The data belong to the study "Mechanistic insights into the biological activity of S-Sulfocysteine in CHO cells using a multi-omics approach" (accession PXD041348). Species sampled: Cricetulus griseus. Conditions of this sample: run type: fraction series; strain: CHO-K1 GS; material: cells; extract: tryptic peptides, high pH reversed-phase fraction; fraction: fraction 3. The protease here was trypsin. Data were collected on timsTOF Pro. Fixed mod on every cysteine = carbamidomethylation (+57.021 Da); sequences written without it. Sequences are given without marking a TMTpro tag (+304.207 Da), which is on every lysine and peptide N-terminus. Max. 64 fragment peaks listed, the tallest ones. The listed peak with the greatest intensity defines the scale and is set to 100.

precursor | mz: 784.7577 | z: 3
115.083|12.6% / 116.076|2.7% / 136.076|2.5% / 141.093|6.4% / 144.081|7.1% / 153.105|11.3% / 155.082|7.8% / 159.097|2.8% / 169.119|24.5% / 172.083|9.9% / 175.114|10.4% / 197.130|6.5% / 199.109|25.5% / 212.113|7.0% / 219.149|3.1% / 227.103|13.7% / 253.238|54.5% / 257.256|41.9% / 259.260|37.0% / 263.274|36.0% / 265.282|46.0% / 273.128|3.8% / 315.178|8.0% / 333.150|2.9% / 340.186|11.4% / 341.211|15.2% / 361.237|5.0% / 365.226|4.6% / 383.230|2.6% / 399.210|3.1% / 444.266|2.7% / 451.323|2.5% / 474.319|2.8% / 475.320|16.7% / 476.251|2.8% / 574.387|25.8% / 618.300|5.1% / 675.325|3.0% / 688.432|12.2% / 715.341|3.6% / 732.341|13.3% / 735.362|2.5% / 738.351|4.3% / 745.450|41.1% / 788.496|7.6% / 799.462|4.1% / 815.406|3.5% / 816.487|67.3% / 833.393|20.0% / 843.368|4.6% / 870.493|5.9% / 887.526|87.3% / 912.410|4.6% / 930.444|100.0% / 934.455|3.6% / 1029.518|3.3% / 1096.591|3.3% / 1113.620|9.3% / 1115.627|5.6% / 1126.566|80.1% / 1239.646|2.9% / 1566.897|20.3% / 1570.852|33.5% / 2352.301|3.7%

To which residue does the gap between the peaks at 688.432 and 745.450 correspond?
That is a gap of 57.018, so it matches glycine (G) (residue mass 57.021).

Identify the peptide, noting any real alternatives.
GIVNGAAPELPVPTGGPMAGSR, 0.99

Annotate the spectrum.
155.08 is GP internal, 197.13 is PV internal, 199.11 is PT internal, 227.10 is PE internal, 340.19 is PEL internal, 475.32 is b2, 574.39 is b3, 618.30 is y6, 675.33 is y7, 688.43 is b4, 732.34 is y8, 745.45 is b5, 788.50 is a6, 799.46 is b6-NH3, 816.49 is b6, 833.39 is y9, 870.49 is b7-NH3, 887.53 is b7, 930.44 is y10, 1029.52 is y11, 1096.59 is b9-NH3, 1113.62 is b9, 1126.57 is y12, 1239.65 is y13